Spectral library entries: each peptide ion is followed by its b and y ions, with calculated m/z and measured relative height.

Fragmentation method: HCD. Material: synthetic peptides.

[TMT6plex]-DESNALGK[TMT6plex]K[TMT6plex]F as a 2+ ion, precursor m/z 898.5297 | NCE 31
    [345.20]=260 = b1
    [474.24]=310 = b2
    [523.34]=220 = y2
    [561.27]=130 = b3
    [561.38]=70 = y6^2
    [637.36]=110 = b8^2
    [661.91]=190 = y8^2
    [675.31]=360 = b4
    [726.43]=999 = y9^2
    [746.35]=370 = b5
    [815.99]=909 = b9^2
    [859.44]=440 = b6
    [880.60]=120 = y3
    [916.46]=120 = b7
    [937.62]=719 = y4
    [1050.71]=360 = y5
    [1121.74]=240 = y6
    [1235.79]=210 = y7
    [1273.72]=270 = b8
    [1322.82]=320 = y8
    [1451.86]=290 = y9

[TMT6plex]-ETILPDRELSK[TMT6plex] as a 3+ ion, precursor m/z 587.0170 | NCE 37
    [359.21]=255 = b1
    [376.28]=191 = y1
    [431.27]=829 = y5^2
    [460.26]=404 = b2
    [463.31]=510 = y2
    [527.81]=128 = b7^2
    [537.31]=213 = y7^2
    [573.34]=829 = b3
    [576.39]=489 = y3
    [593.85]=149 = y8^2
    [650.40]=85 = y9^2
    [686.43]=999 = b4
    [700.92]=404 = y10^2
    [705.43]=510 = y4
    [898.51]=446 = b6
    [1073.62]=64 = y7

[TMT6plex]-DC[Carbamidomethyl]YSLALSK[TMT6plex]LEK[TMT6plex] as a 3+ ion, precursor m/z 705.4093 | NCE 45
    [345.20]=819 = b1
    [376.28]=769 = y1
    [488.33]=40 = y4^2
    [505.23]=649 = b2
    [505.32]=430 = y2
    [531.85]=80 = y5^2
    [588.39]=60 = y6^2
    [618.40]=390 = y3
    [623.91]=70 = y7^2
    [668.29]=450 = b3
    [680.45]=40 = y8^2
    [723.97]=40 = y9^2
    [748.91]=60 = b9^2
    [755.32]=999 = b4
    [805.45]=40 = b10^2
    [868.41]=689 = b5
    [869.98]=30 = b11^2
    [885.52]=30 = y11^2
    [939.44]=849 = b6
    [975.66]=50 = y4
    [1052.53]=310 = b7
    [1062.69]=130 = y5
    [1139.56]=140 = b8
    [1246.81]=90 = y7

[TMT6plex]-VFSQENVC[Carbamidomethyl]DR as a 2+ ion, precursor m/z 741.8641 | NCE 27
    [175.12]=999 = y1
    [290.15]=70 = y2
    [329.24]=789 = b1
    [450.18]=80 = y3
    [476.31]=290 = b2
    [549.24]=50 = y4
    [563.34]=120 = b3
    [663.29]=330 = y5
    [691.40]=160 = b4
    [792.33]=90 = y6
    [820.44]=310 = b5
    [920.39]=80 = y7
    [934.48]=240 = b6
    [1007.42]=270 = y8
    [1033.55]=260 = b7
    [1154.49]=739 = y9
    [1193.58]=60 = b8
    [1308.61]=509 = b9